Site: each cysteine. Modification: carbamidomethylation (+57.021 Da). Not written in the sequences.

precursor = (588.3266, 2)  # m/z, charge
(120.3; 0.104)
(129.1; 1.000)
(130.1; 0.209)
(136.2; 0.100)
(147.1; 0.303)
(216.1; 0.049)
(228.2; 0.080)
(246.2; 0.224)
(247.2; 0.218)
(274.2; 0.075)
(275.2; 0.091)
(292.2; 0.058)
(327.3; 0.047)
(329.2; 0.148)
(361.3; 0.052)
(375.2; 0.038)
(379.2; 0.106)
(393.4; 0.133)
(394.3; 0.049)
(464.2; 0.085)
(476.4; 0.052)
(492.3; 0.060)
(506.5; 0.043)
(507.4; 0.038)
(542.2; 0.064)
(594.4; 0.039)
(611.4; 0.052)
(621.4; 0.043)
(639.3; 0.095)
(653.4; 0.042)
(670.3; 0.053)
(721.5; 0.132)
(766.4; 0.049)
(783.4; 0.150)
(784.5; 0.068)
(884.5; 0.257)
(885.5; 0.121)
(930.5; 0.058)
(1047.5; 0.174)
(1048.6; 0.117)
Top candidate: KYYTNIFVK
Probability: 99%
Theoretical neutral mass: 1174.6386 Da | Share of listed intensity explained: 72% | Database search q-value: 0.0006 | Neutral mass: 1174.639 Da
Assigned peaks:
(120.3; 0.104) = imm F
(129.1; 1.000) = y1-H2O
(130.1; 0.209) = ?
(136.2; 0.100) = imm Y
(147.1; 0.303) = y1
(216.1; 0.049) = ?
(228.2; 0.080) = y2-H2O
(246.2; 0.224) = y2
(247.2; 0.218) = ?
(274.2; 0.075) = b2-H2O
(275.2; 0.091) = b2-NH3
(292.2; 0.058) = b2
(327.3; 0.047) = ?
(329.2; 0.148) = ?
(361.3; 0.052) = y6 2+
(375.2; 0.038) = y3-H2O
(379.2; 0.106) = ?
(393.4; 0.133) = y3
(394.3; 0.049) = y3 isotope
(464.2; 0.085) = ?
(476.4; 0.052) = ?
(492.3; 0.060) = ?
(506.5; 0.043) = ?
(507.4; 0.038) = ?
(542.2; 0.064) = ?
(594.4; 0.039) = ?
(611.4; 0.052) = ?
(621.4; 0.043) = ?
(639.3; 0.095) = ?
(653.4; 0.042) = b5-NH3
(670.3; 0.053) = b5
(721.5; 0.132) = y6
(766.4; 0.049) = b6-NH3
(783.4; 0.150) = b6
(784.5; 0.068) = b6 isotope
(884.5; 0.257) = y7
(885.5; 0.121) = y7 isotope
(930.5; 0.058) = b7
(1047.5; 0.174) = y8
(1048.6; 0.117) = y8 isotope

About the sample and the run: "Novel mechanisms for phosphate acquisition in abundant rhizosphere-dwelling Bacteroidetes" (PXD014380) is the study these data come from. organism=Flavobacterium sp. 316. Recorded for this sample: strain: DSM2064 (UW101); treatment: phosphate deplete; dose: 50 µM KH2PO4; medium: Minimal A medium with glucose. Peptides were produced with trypsin as the protease. Data were collected on Orbitrap Fusion ETD. Fragments were measured at unit resolution, so match them within 0.5 m/z.